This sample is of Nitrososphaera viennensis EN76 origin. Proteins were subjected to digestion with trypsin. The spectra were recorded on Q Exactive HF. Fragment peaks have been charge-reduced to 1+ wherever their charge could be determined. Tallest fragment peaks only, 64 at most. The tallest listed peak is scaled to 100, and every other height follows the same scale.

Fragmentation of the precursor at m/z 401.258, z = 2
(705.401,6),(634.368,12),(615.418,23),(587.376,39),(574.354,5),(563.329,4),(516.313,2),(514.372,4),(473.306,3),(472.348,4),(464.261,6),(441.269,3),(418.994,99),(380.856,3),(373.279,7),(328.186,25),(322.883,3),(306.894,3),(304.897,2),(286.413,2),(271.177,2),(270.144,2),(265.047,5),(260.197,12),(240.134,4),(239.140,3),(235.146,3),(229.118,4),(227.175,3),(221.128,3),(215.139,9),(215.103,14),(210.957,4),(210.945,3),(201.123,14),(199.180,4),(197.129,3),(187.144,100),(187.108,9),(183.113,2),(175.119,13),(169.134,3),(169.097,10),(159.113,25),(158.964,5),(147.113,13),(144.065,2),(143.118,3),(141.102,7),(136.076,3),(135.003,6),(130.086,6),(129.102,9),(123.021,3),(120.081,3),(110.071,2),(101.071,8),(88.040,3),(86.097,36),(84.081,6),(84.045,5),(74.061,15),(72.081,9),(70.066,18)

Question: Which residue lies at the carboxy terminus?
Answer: K (lysine).

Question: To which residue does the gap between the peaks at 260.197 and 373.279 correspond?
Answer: The interval measures 113.082 and matches leucine or isoleucine (L/I), residue mass 113.084.

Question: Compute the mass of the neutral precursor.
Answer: 800.501 Da, obtained as 2 × (m/z − 1.00728).

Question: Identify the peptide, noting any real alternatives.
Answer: TIDVLIK [confident, 99%]

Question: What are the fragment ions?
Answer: 187.144 is a2, 587.376 is y5, 86.097 is imm. L/I, 328.186 is int. IDV, 74.061 is a1, 147.113 is y1, 260.197 is y2, 72.081 is imm. V, 129.102 is y1-H2O, 215.139 is b2, 373.279 is y3, 130.086 is y1-NH3, 84.081 is imm. K-NH3, 472.348 is y4, 197.129 is b2-H2O, 88.040 is imm. D, 441.269 is int. IDVL

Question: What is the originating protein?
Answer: Methionine aminopeptidase (map, A0A060HI78), residues 255 to 261.

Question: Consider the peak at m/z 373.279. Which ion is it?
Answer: Peak at m/z 373.279, assigned y3: the last 3 residues (LIK), charge 1+.

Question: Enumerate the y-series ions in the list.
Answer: y1, y2, y3, y4 and y5.